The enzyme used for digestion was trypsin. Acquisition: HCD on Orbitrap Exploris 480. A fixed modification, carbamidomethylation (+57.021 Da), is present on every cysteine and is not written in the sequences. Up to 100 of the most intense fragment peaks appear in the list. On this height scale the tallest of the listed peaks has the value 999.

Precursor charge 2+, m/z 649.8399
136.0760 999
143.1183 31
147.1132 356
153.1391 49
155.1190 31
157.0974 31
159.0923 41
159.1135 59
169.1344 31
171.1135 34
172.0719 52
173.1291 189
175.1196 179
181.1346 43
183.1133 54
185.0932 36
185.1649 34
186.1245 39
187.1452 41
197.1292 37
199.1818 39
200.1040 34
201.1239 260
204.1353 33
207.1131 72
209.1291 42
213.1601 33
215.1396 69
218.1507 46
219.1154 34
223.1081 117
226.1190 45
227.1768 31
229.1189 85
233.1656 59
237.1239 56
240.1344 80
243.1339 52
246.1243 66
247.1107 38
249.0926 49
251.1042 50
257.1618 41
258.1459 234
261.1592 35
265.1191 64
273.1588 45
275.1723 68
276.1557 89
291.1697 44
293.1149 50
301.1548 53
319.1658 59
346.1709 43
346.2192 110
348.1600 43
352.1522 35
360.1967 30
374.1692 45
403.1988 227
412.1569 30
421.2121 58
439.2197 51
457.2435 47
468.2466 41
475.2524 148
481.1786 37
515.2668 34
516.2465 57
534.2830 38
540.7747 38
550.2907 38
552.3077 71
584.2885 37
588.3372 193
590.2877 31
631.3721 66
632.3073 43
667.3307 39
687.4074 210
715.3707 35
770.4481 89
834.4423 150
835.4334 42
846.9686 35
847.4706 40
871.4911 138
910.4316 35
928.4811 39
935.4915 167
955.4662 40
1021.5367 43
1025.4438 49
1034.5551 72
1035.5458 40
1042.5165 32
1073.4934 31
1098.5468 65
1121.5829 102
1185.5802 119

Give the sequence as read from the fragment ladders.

Precursor m/z 649.8399 at 2+ works out to 1297.665 Da neutral mass.

y series, reading in from the C-terminus, initial value water plus a proton (19.018):
y1 147.1132: +128.0954 = K
y2 275.1723: +128.0591 = Q
y4 475.2524: +200.0801 = possibly A + E (order not shown)
y5 588.3372: +113.0848 = L/I
y6 687.4074: +99.0702 = V
y7 834.4423: +147.0349 = M(+15.99)
y8 935.4915: +101.0492 = T
y9 1098.5468: +163.0553 = Y
y10 1185.5802: +87.0334 = S
From the last y ion to the whole peptide (MH+): 113.09 = L/I

Putting the steps together: LSYTM[Oxidation]VL{200.0801}QK. This is not a full sequence. L stands for leucine or isoleucine, which have the same mass.

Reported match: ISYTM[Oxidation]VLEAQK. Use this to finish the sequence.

- EA: calculated 200.080, observed 200.0801
Its calculated mass is 1297.659 Da, and the precursor gives 1297.665.

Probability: 99%
Ions assigned:
y1	147.1132
y2	275.1723
y4	475.2524
y5	588.3372
y6	687.4074
y7	834.4423
y8	935.4915
y8(2+)	468.2466
y9	1098.5468
y10	1185.5802
b2	201.1239
y2-H2O	257.1618
y2-NH3	258.1459
y4-H2O	457.2435
y7-CH4SO	770.4481
y8-CH4SO	871.4911
y9-CH4SO	1034.5551
y9-H2O(2+)	540.7747
y10-CH4SO	1121.5829
y10-H2O(2+)	584.2885
b2-H2O	183.1133
a2	173.1291
internal VL-CO	185.1649
internal AQ	200.1040
internal VL	213.1601
internal LE-CO	215.1396
internal M[Oxidation]V-CO	219.1154
internal SY-CO	223.1081
internal YT-CO	237.1239
internal LE	243.1339
internal M[Oxidation]V	247.1107
internal TM[Oxidation]	249.0926
internal SY	251.1042
internal YT	265.1191
internal TM[Oxidation]V	348.1600
internal SYT	352.1522
internal M[Oxidation]VL	360.1967
internal YTM[Oxidation]	412.1569
imm(Y)	136.0760